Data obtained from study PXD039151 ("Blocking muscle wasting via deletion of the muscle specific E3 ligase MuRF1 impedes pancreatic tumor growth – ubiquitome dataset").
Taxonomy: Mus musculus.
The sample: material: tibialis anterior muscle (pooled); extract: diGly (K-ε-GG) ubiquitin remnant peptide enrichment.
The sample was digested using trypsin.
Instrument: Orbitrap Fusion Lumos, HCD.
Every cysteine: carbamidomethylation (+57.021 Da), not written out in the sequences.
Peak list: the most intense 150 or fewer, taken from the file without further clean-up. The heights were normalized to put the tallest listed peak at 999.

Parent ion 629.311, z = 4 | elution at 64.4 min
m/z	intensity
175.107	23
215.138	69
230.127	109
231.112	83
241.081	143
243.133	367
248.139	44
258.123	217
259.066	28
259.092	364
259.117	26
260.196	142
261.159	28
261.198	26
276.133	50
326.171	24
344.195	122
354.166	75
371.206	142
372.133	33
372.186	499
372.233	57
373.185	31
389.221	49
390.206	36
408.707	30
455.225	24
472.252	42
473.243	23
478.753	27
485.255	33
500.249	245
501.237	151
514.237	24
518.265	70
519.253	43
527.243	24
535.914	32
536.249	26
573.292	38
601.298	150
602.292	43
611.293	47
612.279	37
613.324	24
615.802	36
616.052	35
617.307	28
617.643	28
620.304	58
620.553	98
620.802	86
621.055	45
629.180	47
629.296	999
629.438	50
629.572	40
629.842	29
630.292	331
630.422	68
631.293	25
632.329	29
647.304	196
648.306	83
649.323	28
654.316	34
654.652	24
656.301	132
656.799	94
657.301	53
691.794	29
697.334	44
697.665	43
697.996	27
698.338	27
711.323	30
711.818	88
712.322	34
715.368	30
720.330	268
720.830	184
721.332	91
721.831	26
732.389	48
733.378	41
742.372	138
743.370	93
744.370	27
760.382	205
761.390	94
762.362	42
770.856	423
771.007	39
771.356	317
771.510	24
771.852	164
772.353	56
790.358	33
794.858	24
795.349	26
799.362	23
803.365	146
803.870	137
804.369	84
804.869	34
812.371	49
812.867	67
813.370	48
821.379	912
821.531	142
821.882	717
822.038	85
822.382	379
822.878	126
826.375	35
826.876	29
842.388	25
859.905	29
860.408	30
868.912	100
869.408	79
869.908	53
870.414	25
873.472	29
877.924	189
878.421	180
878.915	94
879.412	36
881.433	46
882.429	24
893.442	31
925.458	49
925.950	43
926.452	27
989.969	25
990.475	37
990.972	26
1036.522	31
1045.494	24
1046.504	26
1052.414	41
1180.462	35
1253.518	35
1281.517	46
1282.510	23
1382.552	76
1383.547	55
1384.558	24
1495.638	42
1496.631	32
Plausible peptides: {"QFLEELLTTQCDRFSQEEIK": "firm, 99%"}
Monoisotopic mass: 2513.2108 Da
Share of listed intensity explained: 63%
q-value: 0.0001
Neutral mass: 2513.215 Da
Stretches of unproven order: Q1-F2, C11-F14, S15-E18, I19-K20
Peak annotations: {"215.138": "internal LT", "241.081": "internal EE-H2O", "243.133": "internal LE", "248.139": "a2", "258.123": "b2-H2O", "259.092": "internal EE", "260.196": "y2", "261.159": "internal FL", "261.198": "y2 13C", "276.133": "b2", "371.206": "b3-H2O", "372.186": "b3-NH3", "389.221": "b3", "500.249": "b4-H2O", "501.237": "b4-NH3", "514.237": "y12 3+", "518.265": "b4", "647.304": "b5", "648.306": "b5 13C", "656.301": "y10 2+", "656.799": "y10 2+ 13C", "657.301": "y10 2+ 13C2", "711.323": "y11-H2O 2+", "711.818": "y11-NH3 2+", "712.322": "y11-NH3 2+ 13C", "715.368": "y6-H2O", "720.330": "y11 2+", "720.830": "y11 2+ 13C", "721.332": "y11 2+ 13C2", "721.831": "y11 2+ 13C3", "732.389": "a6", "733.378": "y6", "742.372": "b6-H2O", "743.370": "b6-H2O 13C", "744.370": "b6-H2O 13C2", "760.382": "b6", "761.390": "b6 13C", "770.856": "y12 2+", "771.356": "y12 2+ 13C", "771.852": "y12 2+ 13C2", "772.353": "y12 2+ 13C3", "812.371": "y13-H2O 2+", "812.867": "y13-NH3 2+", "813.370": "y13-NH3 2+ 13C", "821.379": "y13 2+", "821.882": "y13 2+ 13C", "822.382": "y13 2+ 13C2", "822.878": "y13 2+ 13C3", "868.912": "y14-H2O 2+", "869.408": "y14-H2O 2+ 13C", "869.908": "y14-H2O 2+ 13C2", "870.414": "y14-H2O 2+ 13C3", "873.472": "b7", "877.924": "y14 2+", "878.421": "y14 2+ 13C", "878.915": "y14 2+ 13C2", "879.412": "y14 2+ 13C3", "925.458": "y15-H2O 2+", "989.969": "b16-H2O 2+", "990.475": "b16-NH3 2+", "990.972": "b16-NH3 2+ 13C"}